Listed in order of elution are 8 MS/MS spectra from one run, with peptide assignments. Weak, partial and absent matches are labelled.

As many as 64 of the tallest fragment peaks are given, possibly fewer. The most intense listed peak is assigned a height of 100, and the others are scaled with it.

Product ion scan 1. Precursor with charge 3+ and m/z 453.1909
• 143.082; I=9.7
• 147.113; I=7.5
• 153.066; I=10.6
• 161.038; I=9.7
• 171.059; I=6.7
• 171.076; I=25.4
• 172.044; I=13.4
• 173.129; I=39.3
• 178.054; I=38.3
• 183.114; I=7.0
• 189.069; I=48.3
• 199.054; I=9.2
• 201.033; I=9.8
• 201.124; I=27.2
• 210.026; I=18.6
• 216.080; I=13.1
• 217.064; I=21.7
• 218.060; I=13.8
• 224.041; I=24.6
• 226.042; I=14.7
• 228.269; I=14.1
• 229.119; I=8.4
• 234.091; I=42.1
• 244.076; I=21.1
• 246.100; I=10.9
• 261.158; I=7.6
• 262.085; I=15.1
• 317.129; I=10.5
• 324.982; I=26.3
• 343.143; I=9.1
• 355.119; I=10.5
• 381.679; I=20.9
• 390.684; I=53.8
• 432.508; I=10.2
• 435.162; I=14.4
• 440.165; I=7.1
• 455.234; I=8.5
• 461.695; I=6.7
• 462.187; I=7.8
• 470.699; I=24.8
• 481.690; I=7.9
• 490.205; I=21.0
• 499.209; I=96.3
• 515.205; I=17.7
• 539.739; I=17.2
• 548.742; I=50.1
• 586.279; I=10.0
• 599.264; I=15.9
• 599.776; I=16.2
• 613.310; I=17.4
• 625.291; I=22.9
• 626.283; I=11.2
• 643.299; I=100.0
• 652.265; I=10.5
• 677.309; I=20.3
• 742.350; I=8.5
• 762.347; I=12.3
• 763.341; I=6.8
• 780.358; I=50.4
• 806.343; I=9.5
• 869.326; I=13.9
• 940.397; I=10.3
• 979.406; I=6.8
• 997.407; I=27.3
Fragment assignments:
mz,ion
147.113,y1
173.129,TV-CO internal
183.114,TV-H2O internal
189.069,GM internal
201.124,TV internal
218.060,GC[Carbamidomethyl] internal
234.091,a2
244.076,b2-H2O
261.158,y3
262.085,b2
317.129,VGC[Carbamidomethyl] internal
343.143,b3-H2O
355.119,GC[Carbamidomethyl]H internal
390.684,y7²⁺
455.234,y4
462.187,y8-NH3²⁺
470.699,y8²⁺
499.209,y9²⁺
548.742,y10²⁺
586.279,y5
599.264,y11²⁺
626.283,y6-NH3
643.299,y6
763.341,y7-NH3
780.358,y7
940.397,y8
997.407,y9
Proposed peptide: C[Carbamidomethyl]TVGC[Carbamidomethyl]HGMH[Carbamidomethyl]GGK
Match probability: 0.75
Observed mass: 1356.551 Da

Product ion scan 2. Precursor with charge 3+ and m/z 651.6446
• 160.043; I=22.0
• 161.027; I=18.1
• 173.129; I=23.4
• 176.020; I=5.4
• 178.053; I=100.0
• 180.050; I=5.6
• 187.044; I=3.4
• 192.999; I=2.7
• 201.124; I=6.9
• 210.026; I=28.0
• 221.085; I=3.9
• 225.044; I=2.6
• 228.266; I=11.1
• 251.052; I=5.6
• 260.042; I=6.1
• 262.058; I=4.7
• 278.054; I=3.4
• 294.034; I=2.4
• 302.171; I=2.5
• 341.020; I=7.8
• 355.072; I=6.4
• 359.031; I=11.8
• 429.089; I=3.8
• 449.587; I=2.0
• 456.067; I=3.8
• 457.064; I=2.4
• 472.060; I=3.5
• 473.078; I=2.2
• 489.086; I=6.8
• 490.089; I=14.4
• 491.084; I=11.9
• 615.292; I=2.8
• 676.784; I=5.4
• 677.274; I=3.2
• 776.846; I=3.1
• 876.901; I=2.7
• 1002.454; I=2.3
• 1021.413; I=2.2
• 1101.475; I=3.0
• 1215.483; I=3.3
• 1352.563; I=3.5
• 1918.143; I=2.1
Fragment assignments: no assignments
Proposed peptide: not identified
Observed mass: 1951.912 Da

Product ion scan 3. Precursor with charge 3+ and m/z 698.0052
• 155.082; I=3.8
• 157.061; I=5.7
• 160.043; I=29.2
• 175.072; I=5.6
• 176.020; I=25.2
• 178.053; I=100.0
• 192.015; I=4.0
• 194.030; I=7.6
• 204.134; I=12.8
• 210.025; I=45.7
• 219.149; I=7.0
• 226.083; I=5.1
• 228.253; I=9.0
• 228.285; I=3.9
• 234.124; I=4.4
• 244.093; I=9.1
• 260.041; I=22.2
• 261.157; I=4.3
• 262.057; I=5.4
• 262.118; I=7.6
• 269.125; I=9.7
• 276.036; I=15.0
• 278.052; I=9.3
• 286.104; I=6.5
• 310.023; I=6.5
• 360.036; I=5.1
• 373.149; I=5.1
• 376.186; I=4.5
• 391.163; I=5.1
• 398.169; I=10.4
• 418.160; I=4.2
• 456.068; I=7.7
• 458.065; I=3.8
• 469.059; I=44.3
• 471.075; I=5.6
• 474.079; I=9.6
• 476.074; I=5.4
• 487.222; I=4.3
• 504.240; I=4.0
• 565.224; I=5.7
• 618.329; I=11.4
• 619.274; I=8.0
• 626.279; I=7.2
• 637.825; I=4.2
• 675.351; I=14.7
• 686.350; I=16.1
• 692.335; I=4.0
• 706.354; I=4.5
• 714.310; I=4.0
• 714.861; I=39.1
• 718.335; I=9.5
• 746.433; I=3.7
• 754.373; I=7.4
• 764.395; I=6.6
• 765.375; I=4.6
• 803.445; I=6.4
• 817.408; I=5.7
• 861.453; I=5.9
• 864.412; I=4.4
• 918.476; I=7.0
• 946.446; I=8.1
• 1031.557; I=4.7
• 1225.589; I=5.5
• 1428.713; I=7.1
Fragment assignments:
mz,ion
157.061,b2-H2O
175.072,b2
204.134,y1
269.125,PGN internal
286.104,b3-H2O
373.149,ENF-H2O internal
391.163,ENF internal
398.169,PGNE internal
418.160,b4
565.224,b5
626.279,PGNEID internal
637.825,y10²⁺
675.351,y5
692.335,precursor-NH3³⁺
706.354,y12-NH3²⁺
714.861,y12²⁺
764.395,y13²⁺
803.445,y6
918.476,y7
1031.557,y8
1428.713,y12
Proposed peptide: SSENFVPGNEIDKPC[Carbamidomethyl]TIK[Carbamidomethyl]
Match probability: 0.70
Observed mass: 2090.994 Da

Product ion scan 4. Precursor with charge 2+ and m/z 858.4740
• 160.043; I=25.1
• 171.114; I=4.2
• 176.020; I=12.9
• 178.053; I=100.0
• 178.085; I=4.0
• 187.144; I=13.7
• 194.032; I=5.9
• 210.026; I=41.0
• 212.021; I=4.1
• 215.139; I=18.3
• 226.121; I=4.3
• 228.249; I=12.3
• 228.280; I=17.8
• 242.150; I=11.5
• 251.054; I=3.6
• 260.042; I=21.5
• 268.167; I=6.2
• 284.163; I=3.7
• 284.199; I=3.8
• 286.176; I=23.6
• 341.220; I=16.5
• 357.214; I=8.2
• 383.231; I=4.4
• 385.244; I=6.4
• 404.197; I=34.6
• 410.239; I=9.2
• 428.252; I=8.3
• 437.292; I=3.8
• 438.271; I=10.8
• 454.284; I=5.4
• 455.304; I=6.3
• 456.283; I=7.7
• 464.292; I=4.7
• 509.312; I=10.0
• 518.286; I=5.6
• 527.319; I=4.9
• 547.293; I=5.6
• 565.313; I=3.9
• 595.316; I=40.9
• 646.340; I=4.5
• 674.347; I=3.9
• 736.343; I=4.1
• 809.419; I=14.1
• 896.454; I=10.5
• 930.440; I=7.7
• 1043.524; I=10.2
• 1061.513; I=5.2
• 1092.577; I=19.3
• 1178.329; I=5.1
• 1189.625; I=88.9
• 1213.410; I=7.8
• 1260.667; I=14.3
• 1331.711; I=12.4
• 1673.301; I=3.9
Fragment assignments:
mz,ion
171.114,AV internal
187.144,a2
215.139,b2
242.150,AVA internal
268.167,b3-H2O
284.163,PVS internal
284.199,LAV internal
286.176,b3
385.244,b4
438.271,b5-H2O
454.284,y3
456.283,b5
509.312,b6-H2O
527.319,b6
565.313,y4-H2O
595.316,y10²⁺
809.419,y6
896.454,y7
1092.577,y9
1189.625,y10
1260.667,y11
1331.711,y12
Proposed peptide: TLAVAAPPVSPEEH[Carbamidomethyl]LK
Match probability: 0.70
Observed mass: 1714.933 Da

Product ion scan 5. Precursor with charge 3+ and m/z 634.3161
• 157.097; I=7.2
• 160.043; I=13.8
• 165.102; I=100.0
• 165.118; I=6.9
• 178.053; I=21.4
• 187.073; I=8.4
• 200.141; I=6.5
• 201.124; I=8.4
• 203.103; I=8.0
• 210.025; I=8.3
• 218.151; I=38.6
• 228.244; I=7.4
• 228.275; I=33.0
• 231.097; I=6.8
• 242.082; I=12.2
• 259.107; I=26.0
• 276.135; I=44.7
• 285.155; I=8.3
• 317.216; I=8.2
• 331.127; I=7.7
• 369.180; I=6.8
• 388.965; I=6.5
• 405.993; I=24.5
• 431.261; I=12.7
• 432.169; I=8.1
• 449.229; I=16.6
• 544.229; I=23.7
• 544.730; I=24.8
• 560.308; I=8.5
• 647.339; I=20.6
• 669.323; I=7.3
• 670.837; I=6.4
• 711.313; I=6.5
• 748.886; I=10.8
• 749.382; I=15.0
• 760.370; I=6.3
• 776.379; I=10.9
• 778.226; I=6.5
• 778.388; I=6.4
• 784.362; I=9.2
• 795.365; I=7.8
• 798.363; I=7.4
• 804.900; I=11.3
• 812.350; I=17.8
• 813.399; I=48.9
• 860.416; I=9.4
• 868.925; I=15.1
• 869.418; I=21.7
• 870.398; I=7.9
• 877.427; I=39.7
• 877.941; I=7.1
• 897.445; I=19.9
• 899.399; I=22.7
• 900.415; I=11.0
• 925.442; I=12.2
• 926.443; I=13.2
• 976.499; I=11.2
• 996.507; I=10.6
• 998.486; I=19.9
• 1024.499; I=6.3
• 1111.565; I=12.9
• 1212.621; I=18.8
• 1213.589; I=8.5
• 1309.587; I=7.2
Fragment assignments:
mz,ion
157.097,GV internal
187.073,EG internal
200.141,y2-H2O
201.124,y2-NH3
218.151,y2
259.107,b2-NH3
276.135,b2
285.155,GVQ internal
317.216,y3
331.127,SEN internal
431.261,y4
544.229,b5-NH3
560.308,y5
647.339,y6
670.837,y12²⁺
748.886,y14²⁺
749.382,y14²⁺ isotope
798.363,y7
804.900,y15-NH3²⁺
813.399,y15²⁺
868.925,y16-NH3²⁺
877.427,y16²⁺
899.399,y8
998.486,y9
1111.565,y10
1212.621,y11
Proposed peptide: FQEGVQTLVTESENVAK and a sodium ion in place of a proton (+21.982 Da), position not fixed by the fragments
Match probability: 0.90
Observed mass: 1899.926 Da

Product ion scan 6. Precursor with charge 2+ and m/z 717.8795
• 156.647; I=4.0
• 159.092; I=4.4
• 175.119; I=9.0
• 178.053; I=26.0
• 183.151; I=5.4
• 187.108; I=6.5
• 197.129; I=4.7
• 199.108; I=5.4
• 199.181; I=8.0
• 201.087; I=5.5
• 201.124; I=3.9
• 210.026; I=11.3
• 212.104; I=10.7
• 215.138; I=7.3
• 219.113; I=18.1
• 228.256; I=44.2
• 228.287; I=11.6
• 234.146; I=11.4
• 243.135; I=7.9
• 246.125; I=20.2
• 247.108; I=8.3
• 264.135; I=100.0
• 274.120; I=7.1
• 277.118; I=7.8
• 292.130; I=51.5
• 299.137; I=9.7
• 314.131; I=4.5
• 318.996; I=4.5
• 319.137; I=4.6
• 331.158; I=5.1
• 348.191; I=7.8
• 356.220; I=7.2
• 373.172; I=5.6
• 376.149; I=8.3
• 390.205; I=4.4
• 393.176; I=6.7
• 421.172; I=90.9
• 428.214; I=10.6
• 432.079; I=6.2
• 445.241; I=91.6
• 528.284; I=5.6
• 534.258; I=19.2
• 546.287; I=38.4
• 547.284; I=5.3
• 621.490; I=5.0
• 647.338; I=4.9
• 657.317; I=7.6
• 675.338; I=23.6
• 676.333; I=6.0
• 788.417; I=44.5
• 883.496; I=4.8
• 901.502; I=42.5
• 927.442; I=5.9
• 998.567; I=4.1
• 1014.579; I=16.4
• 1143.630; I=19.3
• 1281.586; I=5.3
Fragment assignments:
mz,ion
199.108,TP internal
212.104,PN internal
215.138,EI-CO internal
234.146,y2
243.135,EI internal
264.135,a2
274.120,b2-H2O
277.118,FE internal
292.130,b2
299.137,PNS internal
331.158,y3-NH3
348.191,y3
356.220,EIL internal
390.205,FEI internal
393.176,a3
421.172,b3
428.214,y4-NH3
445.241,y4
528.284,y5-H2O
534.258,b4
546.287,y5
647.338,b5
657.317,y6-H2O
675.338,y6
788.417,y7
883.496,y8-H2O
901.502,y8
1014.579,y9
1143.630,y10
Proposed peptide: [Carbamidomethyl]-SFEILLETPNSK
Match probability: 0.70
Observed mass: 1433.744 Da

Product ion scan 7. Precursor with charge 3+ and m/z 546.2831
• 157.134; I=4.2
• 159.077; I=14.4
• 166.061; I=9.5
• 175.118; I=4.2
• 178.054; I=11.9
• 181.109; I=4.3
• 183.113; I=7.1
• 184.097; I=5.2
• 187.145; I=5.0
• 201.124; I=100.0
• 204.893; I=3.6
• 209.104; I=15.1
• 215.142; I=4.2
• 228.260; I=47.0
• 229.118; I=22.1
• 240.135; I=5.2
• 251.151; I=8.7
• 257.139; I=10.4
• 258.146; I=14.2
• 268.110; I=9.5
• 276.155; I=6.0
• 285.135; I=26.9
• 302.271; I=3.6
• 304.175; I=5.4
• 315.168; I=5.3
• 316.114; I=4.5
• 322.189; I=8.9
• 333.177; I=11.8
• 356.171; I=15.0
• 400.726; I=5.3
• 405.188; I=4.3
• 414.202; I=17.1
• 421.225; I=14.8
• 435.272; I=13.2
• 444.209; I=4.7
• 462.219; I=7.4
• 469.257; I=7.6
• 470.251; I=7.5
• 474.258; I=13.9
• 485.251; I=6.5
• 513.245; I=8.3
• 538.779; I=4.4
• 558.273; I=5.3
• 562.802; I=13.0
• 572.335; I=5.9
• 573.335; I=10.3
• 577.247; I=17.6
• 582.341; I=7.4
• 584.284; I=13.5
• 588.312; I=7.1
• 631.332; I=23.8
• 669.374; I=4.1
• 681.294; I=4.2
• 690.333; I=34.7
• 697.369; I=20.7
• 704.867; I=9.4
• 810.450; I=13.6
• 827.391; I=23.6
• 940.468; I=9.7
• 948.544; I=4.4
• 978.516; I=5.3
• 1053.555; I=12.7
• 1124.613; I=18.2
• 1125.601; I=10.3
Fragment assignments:
mz,ion
181.109,HA-CO internal
201.124,a2
209.104,HA internal
229.118,b2
251.151,IH internal
257.139,FH-CO internal
285.135,FH internal
315.168,y2-H2O
316.114,EE[Carbamidomethyl] internal
322.189,HAL internal
333.177,y2
356.171,FHA internal
405.188,y6-H2O²⁺
414.202,y6²⁺
421.225,y10³⁺
435.272,HALI internal
444.209,y3-H2O
462.219,y3
469.257,LFHA internal
474.258,b8²⁺
485.251,a4
513.245,b4
562.802,y9²⁺
577.247,y4
584.284,b5
588.312,b10²⁺
631.332,y10²⁺
669.374,a6
690.333,y5
697.369,b6
704.867,y11²⁺
810.450,b7
827.391,y6
940.468,y7
1053.555,y8
Proposed peptide: DLFHALIHLDEE[Carbamidomethyl]K
Match probability: 0.45
Next best: DLFHALIHLDE[Carbamidomethyl]EK (0.25)
The peaks do not settle the modification site.
Observed mass: 1635.827 Da

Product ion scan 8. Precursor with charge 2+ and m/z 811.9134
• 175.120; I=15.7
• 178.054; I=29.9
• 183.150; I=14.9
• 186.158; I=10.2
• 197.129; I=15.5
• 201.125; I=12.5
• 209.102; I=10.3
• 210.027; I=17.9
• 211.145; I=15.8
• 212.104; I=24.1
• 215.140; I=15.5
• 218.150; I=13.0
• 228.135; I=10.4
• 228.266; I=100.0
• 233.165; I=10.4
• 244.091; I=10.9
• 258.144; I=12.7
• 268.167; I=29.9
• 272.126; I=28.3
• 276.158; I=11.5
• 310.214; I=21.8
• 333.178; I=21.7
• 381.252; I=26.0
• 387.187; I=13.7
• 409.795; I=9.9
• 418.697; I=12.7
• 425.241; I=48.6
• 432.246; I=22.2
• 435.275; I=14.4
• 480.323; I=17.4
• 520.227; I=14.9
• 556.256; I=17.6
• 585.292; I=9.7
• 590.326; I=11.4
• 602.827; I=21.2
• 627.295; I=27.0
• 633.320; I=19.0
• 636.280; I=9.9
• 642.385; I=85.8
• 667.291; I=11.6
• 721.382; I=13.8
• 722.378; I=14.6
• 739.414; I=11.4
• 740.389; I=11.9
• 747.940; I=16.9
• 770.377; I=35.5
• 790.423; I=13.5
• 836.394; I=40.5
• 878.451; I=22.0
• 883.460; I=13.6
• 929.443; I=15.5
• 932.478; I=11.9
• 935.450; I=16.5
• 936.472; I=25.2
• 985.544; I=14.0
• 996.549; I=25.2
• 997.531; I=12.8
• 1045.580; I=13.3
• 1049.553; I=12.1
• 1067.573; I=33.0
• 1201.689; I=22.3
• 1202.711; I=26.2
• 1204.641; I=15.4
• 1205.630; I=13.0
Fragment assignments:
mz,ion
258.144,y2-H2O
272.126,b2
276.158,y2
387.187,y3-H2O
435.275,HALI internal
520.227,y4
556.256,b4
602.827,y10²⁺
627.295,b5
633.320,y5
722.378,b6-H2O
740.389,b6
770.377,y6
883.460,y7
996.549,y8
1067.573,y9
1204.641,y10
Proposed peptide: [Carbamyl]-DLFHALIHLDEEK
Match probability: 0.70
Observed mass: 1621.812 Da

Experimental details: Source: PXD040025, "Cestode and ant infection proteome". The origin of the sample is Temnothorax nylanderi. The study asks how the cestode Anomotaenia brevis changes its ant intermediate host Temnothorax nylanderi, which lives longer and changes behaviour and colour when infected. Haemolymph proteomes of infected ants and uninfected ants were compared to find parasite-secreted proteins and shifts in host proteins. Haemolymph in ammonium bicarbonate, reduced (DTT), alkylated (iodoacetamide), LysC/trypsin digested, C18 StageTip; nanoLC 50 cm C18, 90 min gradient, Orbitrap Exploris 480 Top20 DDA with HCD. The proteins had been digested by trypsin. Fragmentation | HCD.